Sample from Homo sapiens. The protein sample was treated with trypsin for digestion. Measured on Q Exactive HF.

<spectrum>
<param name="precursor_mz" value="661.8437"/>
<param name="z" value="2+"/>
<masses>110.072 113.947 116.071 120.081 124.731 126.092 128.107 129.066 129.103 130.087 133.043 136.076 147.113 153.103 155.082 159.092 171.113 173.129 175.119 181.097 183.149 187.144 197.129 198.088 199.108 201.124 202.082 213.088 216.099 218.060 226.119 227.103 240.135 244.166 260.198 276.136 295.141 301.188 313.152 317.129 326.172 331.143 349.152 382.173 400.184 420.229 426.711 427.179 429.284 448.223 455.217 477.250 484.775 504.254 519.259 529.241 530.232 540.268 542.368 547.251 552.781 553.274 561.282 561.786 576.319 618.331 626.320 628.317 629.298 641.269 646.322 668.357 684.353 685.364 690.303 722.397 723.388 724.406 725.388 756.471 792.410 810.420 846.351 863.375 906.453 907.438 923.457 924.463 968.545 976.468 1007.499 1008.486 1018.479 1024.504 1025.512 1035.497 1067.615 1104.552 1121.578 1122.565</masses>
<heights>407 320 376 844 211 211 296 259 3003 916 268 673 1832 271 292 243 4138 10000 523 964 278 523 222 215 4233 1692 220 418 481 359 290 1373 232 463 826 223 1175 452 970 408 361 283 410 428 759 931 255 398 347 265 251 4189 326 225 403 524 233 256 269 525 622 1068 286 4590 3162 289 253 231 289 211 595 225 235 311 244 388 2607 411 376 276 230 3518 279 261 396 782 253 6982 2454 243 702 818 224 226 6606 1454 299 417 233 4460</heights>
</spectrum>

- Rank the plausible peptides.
  SLPTNSFVGC(+57.02)LK (99%)

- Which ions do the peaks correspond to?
  y1 (147.113) | y2 (260.198) | y3 (420.229) | y4 (477.250) | y5 (576.319) | y6 (723.388) | y7 (810.420) | y8 (924.463) | y9 (1025.512) | y10 (1122.565) | y10^2 (561.786) | y11^2 (618.331) | b2 (201.124) | y1-H2O (129.103) | y1-NH3 (130.087) | y7-H2O (792.410) | y8-H2O (906.453) | y8-NH3 (907.438) | y9-H2O (1007.499) | y9-NH3 (1008.486) | y9-H2O^2 (504.254) | y10-H2O (1104.552) | y10-H2O^2 (552.781) | y10-NH3^2 (553.274) | a2 (173.129) | int. PT-CO (171.113) | int. PT-H2O (181.097) | int. TN-H2O (198.088) | int. PT (199.108) | int. NS (202.082) | int. TN (216.099) | int. GC(+57.02) (218.060) | int. PTN-H2O (295.141) | int. PTN (313.152) | int. VGC(+57.02) (317.129) | int. GC(+57.02)L (331.143) | int. NSF (349.152) | int. PTNS (400.184) | int. NSFV (448.223) | int. PTNSF (547.251) | int. PTNSFV (646.322) | F immonium (120.081) | C(cam) immonium (133.043)

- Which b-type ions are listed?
  b2.

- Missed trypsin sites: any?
  No missed cleavages.